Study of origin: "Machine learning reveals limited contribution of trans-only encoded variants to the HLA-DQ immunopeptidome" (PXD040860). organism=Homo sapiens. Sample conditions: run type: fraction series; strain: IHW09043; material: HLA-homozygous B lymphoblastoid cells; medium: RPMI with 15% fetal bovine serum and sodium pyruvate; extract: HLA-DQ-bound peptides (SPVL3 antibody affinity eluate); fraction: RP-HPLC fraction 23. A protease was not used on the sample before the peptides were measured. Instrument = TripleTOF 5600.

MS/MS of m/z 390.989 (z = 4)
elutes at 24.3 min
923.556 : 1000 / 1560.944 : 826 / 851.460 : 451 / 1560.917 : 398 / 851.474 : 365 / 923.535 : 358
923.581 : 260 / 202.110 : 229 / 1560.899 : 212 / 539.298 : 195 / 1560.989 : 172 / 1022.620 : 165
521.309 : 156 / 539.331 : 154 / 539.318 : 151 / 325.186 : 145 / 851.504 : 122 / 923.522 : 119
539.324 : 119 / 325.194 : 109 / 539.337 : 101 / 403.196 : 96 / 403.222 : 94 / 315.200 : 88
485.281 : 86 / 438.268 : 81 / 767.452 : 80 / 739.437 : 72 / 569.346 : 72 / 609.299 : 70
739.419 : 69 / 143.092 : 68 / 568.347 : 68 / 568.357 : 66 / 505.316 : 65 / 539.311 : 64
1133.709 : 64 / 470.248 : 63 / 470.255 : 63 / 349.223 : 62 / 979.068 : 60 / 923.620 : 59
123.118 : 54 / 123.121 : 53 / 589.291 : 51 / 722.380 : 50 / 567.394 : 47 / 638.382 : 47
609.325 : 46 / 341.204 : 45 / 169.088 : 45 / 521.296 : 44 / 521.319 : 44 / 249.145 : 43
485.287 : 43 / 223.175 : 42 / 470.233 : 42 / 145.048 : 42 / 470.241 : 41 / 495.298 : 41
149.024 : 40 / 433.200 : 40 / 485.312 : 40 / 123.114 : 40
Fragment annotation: [(470.248, "y4"), (739.437, "y6"), (923.556, "y8"), (1022.620, "y9"), (568.357, "y10(2+)"), (539.318, "b5"), (638.382, "b6"), (609.325, "y5-NH3"), (521.309, "b5-H2O"), (1560.944, "parent"), (325.186, "internal PVQ"), (438.268, "internal PVQL")]
Best candidate: TPVQLVALIRHGTR - 90%
Modifications: none | Molecular formula: C69H121N23O18 | Theoretical neutral mass: 1559.9260 Da | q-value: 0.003 | Protein match: Multiple inositol polyphosphate phosphatase 1 (MINPP1, Q9UNW1) | Position in protein: 79-92 | Residues whose order the peaks leave open: T1-Q4, A7-L8, I9-R10, H11-R14